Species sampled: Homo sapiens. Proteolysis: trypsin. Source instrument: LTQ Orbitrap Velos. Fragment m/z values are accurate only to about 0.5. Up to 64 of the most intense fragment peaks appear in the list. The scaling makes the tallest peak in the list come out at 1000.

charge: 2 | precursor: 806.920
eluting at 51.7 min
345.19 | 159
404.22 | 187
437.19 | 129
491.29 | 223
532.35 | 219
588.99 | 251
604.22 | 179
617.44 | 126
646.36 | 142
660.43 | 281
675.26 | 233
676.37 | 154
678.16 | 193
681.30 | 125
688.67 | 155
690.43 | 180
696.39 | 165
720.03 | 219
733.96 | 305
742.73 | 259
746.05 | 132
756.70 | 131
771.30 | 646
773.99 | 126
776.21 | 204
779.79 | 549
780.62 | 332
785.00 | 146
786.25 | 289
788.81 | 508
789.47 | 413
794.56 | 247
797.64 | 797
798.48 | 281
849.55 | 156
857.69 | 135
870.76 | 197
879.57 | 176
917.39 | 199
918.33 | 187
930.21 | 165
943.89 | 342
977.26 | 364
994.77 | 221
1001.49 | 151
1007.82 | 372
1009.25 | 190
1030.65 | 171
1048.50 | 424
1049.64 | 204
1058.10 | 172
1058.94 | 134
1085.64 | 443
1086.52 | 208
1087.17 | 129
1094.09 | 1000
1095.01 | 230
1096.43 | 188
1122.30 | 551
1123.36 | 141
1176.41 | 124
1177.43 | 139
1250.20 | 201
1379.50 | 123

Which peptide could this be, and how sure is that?
  SSFDKMIEAIKESK, high

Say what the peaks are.
345.19 [y3-H2O+] | 437.19 [b4+] | 491.29 [y4+] | 588.99 [y10++] | 604.22 [y5+] | 646.36 [y11++] | 675.26 [y6+] | 678.16 [b6-H2O+] | 690.43 [b12++] | 696.39 [b6+] | 720.03 [y12++] | 733.96 [b13++] | 797.64 [p-H2O++] | 917.39 [y8+] | 1009.25 [b9+] | 1048.50 [y9+] | 1049.64 [y9+ isotope] | 1122.30 [b10+] | 1123.36 [b10+ isotope] | 1176.41 [y10+] | 1379.50 [b12+]

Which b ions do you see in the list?
b4, b6, b9, b10, b12 and b13.

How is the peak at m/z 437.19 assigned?
At m/z 437.19 the ion is b4+, which denotes the first 4 residues (SSFD), charge 1+.

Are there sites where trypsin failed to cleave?
n = 2; after K5 and K11.